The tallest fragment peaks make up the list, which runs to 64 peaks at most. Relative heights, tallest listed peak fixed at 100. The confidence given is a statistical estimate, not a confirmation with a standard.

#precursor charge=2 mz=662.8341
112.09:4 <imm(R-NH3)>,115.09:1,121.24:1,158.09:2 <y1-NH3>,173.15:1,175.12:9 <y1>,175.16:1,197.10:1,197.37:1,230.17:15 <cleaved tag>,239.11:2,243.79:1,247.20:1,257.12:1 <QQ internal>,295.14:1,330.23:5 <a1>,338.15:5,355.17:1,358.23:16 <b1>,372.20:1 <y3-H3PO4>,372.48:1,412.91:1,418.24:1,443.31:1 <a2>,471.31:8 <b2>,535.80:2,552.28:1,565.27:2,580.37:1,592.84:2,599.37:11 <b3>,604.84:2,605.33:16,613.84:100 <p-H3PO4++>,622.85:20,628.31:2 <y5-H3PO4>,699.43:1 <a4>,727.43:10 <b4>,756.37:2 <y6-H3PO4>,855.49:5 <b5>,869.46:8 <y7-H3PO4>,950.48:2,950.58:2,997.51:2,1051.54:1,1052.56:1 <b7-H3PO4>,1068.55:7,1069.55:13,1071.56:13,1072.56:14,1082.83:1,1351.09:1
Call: [+229.1629]-QLQQQQS[+79.9663]R (confidence 0.99)
Modified residues: a TMT 6/10/11-plex tag on the N-terminus and phosphorylation on S7; Elemental formula: C48[13C]4H91N17[15N]O20P; Precursor error: +2.8 ppm; Source protein: Uncharacterized protein (CHLRE_01g009500v5, A0A2K3E5B6); Protein positions: 703-710; Order taken from the database: Q6-S7

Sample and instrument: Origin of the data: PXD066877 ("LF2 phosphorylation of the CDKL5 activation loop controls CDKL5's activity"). The sample derives from Chlamydomonas reinhardtii. Recorded for this sample: method: TMT 6-plex, Q Exactive Plus. Peptides were generated by digestion with trypsin. The fragmentation method was HCD.